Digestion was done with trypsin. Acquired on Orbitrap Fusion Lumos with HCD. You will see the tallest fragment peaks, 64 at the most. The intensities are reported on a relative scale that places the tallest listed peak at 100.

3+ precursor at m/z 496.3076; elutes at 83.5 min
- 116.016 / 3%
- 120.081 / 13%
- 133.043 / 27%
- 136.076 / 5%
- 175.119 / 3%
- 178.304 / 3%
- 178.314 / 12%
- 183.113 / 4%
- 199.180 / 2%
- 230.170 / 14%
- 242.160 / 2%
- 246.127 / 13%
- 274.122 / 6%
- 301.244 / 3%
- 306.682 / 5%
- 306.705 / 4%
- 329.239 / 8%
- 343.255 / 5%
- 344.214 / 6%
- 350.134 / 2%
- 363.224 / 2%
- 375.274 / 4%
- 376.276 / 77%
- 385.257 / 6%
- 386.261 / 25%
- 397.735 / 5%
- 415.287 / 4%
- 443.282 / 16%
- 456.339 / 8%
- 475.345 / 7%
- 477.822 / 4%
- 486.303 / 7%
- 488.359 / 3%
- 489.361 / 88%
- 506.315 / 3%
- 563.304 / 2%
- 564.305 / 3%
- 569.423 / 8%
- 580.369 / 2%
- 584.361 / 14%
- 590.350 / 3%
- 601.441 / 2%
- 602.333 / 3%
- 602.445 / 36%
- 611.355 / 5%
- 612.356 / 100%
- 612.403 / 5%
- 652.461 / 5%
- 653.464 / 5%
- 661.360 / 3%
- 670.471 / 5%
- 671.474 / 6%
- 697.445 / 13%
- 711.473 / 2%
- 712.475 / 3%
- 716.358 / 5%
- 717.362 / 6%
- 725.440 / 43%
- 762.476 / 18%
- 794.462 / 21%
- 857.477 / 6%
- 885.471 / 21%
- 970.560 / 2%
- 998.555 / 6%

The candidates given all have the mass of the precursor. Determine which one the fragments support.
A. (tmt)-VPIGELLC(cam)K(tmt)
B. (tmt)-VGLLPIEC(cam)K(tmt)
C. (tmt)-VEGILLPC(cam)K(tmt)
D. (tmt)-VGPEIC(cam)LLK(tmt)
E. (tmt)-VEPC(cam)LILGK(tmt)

The peptide is (tmt)-VGPEIC(cam)LLK(tmt) (D). Matched ions (b and y): 4 for A, 3 for B, 2 for C, 10 for D and 2 for E.

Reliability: 99%
Annotation: y1 (376.276); y2 (489.361); y3 (602.445); y4 (762.476); b1 (329.239); b2 (386.261); b4 (612.356); b5 (725.440); b6 (885.471); b7 (998.555); a1 (301.244); a4 (584.361); a5 (697.445); a6 (857.477); a7 (970.560); internal-IC(cam)-CO (246.127); internal-IC(cam) (274.122); immonium C(cam) (133.043); tag ion (230.170)
Likely interfering peptide: (tmt)-IILTVDDTPIR [z=3] - y1 (175.119); y3 (385.257); b2 (456.339); y4 (486.303); b3 (569.423); b4 (670.471); y6 (716.358)